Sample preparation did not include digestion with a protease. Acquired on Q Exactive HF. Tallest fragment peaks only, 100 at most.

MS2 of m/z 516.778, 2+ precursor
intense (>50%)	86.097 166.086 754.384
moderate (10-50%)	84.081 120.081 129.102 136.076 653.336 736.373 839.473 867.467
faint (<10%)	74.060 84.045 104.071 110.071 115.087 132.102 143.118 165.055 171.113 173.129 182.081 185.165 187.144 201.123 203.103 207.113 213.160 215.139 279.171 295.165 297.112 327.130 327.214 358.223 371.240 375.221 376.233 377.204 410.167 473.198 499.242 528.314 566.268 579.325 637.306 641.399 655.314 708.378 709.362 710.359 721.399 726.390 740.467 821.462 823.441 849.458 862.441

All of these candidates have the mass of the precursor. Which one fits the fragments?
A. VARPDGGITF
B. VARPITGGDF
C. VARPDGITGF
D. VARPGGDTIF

Answer D: VARPGGDTIF.

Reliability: 99%
Annotated peaks:
- y1, 166.086
- y2, 279.171
- y8, 862.441
- b2, 171.113
- b3, 327.214
- b7, 653.336
- b8, 754.384
- b9, 867.467
- b8-H2O, 736.373
- b9-H2O, 849.458
- a2, 143.118
- a8, 726.390
- a9, 839.473
- int(TI-CO), 187.144
- int(TI), 215.139
- int(PGGD), 327.130
- imm(T), 74.060
- imm(L/I), 86.097
- imm(F), 120.081